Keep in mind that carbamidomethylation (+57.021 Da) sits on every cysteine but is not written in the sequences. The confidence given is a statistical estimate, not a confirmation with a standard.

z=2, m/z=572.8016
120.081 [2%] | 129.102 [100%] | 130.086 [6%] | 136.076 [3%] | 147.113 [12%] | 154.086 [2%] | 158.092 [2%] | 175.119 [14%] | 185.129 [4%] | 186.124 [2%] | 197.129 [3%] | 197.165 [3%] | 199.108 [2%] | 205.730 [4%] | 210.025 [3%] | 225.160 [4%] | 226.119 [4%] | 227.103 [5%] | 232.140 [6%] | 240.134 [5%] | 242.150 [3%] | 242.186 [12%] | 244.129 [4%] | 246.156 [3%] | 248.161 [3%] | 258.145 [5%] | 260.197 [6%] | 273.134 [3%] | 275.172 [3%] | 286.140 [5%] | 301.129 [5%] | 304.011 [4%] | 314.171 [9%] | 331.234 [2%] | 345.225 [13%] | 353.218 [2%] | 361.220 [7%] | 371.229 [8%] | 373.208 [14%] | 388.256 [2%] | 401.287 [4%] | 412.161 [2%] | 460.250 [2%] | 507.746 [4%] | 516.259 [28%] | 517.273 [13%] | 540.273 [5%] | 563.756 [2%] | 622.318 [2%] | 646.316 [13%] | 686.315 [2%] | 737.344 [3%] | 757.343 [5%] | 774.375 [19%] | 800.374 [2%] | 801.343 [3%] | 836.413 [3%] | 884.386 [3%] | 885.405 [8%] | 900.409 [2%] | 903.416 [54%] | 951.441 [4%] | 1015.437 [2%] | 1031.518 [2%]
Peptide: LKEQEGDVAR
Reliability: 0.99
Other possibilities: none in contention
Molecular formula: C47H81N15O18; Calculated mass: 1143.5884 Da; Error: +0.2 ppm; Explained intensity: 46%; Bonds covered: 9 of 9; Organism: Homo sapiens
Ions assigned:
158.09 y1-17
175.12 y1
225.16 b2-17
240.13 internal KE-18
242.19 b2
246.16 y2
258.15 internal KE
286.14 internal DVA
345.23 y3
353.22 b3-18
371.23 b3
460.25 y4
507.75 y9-17^2+
516.26 y9^2+
517.27 y5
646.32 y6
757.34 y7-17
774.38 y7
800.37 b7
885.41 y8-18
903.42 y8
1031.52 y9
Probable second peptide in the scan: KDVDGAYM[+15.9949]TK, charge 2, m/z 572.27; its peaks: y1 147.11, b2 244.13, y2 248.16, y6 686.32, y7 801.34, y8 900.41, y9 1015.44

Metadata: Sample organism: Homo sapiens. Sample conditions: material: oocyte (single cell); time: metaphase II; treatment: in vitro maturation. The proteins underwent trypsin digestion. Data were collected with HCD fragmentation on Q Exactive HF.